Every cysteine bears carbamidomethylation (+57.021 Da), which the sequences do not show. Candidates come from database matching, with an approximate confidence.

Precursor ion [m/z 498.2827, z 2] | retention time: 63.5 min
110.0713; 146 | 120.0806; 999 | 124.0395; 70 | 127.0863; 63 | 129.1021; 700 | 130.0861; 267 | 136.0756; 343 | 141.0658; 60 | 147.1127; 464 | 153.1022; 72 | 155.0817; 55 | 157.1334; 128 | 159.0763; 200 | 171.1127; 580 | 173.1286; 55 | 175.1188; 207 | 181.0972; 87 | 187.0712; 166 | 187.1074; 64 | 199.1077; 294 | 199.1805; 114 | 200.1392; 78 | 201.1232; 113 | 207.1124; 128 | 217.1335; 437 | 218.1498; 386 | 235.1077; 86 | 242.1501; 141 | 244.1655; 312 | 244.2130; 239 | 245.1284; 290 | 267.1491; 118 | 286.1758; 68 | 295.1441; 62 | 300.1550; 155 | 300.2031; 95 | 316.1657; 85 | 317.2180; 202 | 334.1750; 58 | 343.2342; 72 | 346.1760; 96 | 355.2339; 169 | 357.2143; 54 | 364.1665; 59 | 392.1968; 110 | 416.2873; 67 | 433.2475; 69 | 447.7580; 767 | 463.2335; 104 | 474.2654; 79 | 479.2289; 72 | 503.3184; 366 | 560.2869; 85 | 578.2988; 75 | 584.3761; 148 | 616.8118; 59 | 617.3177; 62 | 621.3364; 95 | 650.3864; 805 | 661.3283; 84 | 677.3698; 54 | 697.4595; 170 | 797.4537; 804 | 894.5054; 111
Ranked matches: {"TPFFSVVAK": "99%"}
Precursor mass error: +2.1 ppm
Protein match: Zn-dependent peptidase, putative (EHI_124430, C4LZH9)
Residues: 333-341
Organism: Entamoeba histolytica
Measured neutral mass: 994.551 Da
Stretches of unproven order: none
Labelled peaks: 120.0806 is F immonium, 129.1021 is y1-H2O, 130.0861 is y1-NH3, 147.1127 is y1, 171.1127 is a2, 181.0972 is b2-H2O, 187.1074 is internal-SV, 199.1077 is b2, 200.1392 is y2-H2O, 201.1232 is y2-NH3, 207.1124 is internal-FS-CO, 217.1335 is internal-PF-CO, 218.1498 is y2, 235.1077 is internal-FS, 245.1284 is internal-PF, 267.1491 is internal-FF-CO, 286.1758 is internal-SVV, 295.1441 is internal-FF, 316.1657 is internal-FSV-H2O, 317.2180 is y3, 334.1750 is internal-FSV, 346.1760 is b3, 357.2143 is internal-SVVA, 392.1968 is internal-PFF, 416.2873 is y4, 433.2475 is internal-FSVV, 447.7580 is y8++, 479.2289 is internal-PFFS, 503.3184 is y5, 578.2988 is internal-PFFSV, 650.3864 is y6, 661.3283 is b6-H2O, 677.3698 is internal-PFFSVV, 797.4537 is y7, 894.5054 is y8

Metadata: The sample under study is from Entamoeba histolytica HM-1:IMSS. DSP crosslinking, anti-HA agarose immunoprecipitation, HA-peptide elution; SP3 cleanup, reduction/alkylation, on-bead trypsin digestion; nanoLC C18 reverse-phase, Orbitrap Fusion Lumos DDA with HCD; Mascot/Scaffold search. Digestion enzyme: trypsin. The mass spectrometer was Orbitrap Fusion Lumos.